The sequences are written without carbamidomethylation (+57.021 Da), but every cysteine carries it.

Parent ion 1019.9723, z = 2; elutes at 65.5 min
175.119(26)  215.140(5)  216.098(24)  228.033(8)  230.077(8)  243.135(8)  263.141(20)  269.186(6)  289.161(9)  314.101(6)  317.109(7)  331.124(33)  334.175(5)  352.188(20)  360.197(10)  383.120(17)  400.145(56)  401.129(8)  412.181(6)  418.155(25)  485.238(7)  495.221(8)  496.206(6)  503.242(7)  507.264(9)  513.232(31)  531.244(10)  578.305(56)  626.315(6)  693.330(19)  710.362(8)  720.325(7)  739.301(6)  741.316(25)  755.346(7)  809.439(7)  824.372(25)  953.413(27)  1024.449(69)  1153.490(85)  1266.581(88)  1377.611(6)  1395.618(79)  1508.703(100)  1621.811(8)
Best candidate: TNDSILELEAEMDAFANR 99%
Modified residues: none
Elemental formula: C85H135N23O33S
Calculated mass: 2037.9313 Da
Bond coverage: 16 of 17
Protein match: Tetratricopeptide repeat protein (MXAN_2541, Q1D9B3)
Location: 524-541
Neutral mass: 2037.930 Da
Residues the ladder does not order: T1-N2
Interpreted peaks:
ion	m/z
y1	175.119
y2	289.161
y3	360.197
y4	507.264
y5	578.305
y6	693.330
y7	824.372
y8	953.413
y9	1024.449
y10	1153.490
y11	1266.581
y12	1395.618
y13	1508.703
b2	216.098
b3	331.124
b4	418.155
b5	531.244
y12-H2O	1377.611
b3-NH3	314.101
b4-H2O	400.145
b4-NH3	401.129
b5-H2O	513.232
b6-H2O	626.315
b7-H2O	755.346
a5	503.242
internal LE-CO	215.140
internal ND	230.077
internal LE	243.135
internal NDS	317.109

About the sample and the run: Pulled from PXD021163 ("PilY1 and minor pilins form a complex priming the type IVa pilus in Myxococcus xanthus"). In terms of species, the sample is from Myxococcus xanthus DK 1622. The study asks how PilY1 and four minor pilins contribute to type IVa pilus extension in Myxococcus xanthus. Label-free proteomics was used on whole-cell extracts of cells grown on CTT agar and on pull-downs of tagged PilY1.3 or PilW3 against tagged GFP controls, to find interaction partners within the pilus machine. The peptides result from digestion with trypsin. The mass spectrometer was Q Exactive.